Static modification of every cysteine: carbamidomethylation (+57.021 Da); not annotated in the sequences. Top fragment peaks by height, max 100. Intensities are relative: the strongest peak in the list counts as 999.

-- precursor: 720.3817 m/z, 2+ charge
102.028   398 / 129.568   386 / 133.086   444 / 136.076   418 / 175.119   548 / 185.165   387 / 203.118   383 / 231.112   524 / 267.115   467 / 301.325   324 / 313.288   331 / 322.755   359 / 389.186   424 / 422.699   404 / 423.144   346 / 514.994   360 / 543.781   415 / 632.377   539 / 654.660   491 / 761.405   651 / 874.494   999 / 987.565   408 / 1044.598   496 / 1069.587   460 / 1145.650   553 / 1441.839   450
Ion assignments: 874.494 [y8]; 761.405 [y7]; 1145.650 [y11]; 175.119 [y1]; 632.377 [y6]; 231.112 [b2-64]; 1044.598 [y10]; 267.115 [a2]; 987.565 [y9]
Top candidate: M(+15.99)FTGIIESIGSIR
Posterior probability: 99%
Molecular formula: C63H106N16O20S; Residues the ladder does not order: M1-F2, S8-I12

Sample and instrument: Digestion of the proteins employed trypsin. Run on Q Exactive, fragmented with HCD.